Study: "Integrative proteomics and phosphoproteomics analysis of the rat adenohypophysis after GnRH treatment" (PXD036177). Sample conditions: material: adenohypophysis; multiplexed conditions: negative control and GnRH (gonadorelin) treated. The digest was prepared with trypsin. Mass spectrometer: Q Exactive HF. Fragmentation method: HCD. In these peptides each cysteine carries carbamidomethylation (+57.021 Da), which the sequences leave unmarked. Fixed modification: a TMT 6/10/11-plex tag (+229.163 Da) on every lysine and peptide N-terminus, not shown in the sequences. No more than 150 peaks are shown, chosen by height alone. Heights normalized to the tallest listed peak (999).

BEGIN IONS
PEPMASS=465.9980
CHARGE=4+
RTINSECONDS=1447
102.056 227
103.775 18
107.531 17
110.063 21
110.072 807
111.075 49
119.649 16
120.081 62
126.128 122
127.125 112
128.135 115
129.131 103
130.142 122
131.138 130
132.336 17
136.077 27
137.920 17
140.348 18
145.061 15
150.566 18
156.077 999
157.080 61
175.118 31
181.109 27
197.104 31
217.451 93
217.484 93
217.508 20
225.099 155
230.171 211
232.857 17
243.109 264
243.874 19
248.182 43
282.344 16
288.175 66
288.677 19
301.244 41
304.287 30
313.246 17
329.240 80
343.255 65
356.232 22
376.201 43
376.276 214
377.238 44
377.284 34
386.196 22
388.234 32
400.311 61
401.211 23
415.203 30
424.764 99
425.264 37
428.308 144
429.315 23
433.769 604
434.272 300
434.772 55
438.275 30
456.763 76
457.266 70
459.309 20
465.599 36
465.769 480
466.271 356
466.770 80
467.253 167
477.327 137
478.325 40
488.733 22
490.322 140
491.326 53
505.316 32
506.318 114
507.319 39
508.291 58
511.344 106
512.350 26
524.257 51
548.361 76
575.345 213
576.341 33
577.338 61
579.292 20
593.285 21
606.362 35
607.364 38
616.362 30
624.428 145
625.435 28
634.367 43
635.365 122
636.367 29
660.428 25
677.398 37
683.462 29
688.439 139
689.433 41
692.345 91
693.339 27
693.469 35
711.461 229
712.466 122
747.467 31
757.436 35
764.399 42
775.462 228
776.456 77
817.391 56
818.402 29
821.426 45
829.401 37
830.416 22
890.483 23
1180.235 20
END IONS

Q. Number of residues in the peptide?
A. Its length is 12 residues.

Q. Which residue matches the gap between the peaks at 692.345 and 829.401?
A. They sit 137.056 apart, and that matches histidine (H) (residue mass 137.059).

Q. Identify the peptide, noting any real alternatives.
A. FAEDHFAHEATK, probability 0.99

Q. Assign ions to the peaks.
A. y1 = 376.28, y2 = 477.33, y3 = 548.36, y4 = 677.40, b1 = 377.24, b4 = 692.35, b5 = 829.40, b5^2+ = 415.20, b6^2+ = 488.73, b7^2+ = 524.26, y2-H2O = 459.31, E immonium = 102.06, H immonium = 110.07, F immonium = 120.08, whole tag = 230.17, tag reporter = 126.13, tag reporter = 127.13, tag reporter = 128.14, tag reporter = 129.13, tag reporter = 130.14, tag reporter = 131.14, H immonium 13C = 111.08

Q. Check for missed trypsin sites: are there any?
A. Missed cleavages: none.

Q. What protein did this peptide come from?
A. Spectrin alpha chain, erythrocytic 1 (Spta1, D4A678), residues 117 to 128.

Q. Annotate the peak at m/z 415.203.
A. m/z 415.203, ion b5^2+, the first 5 residues (FAEDH), charge 2+.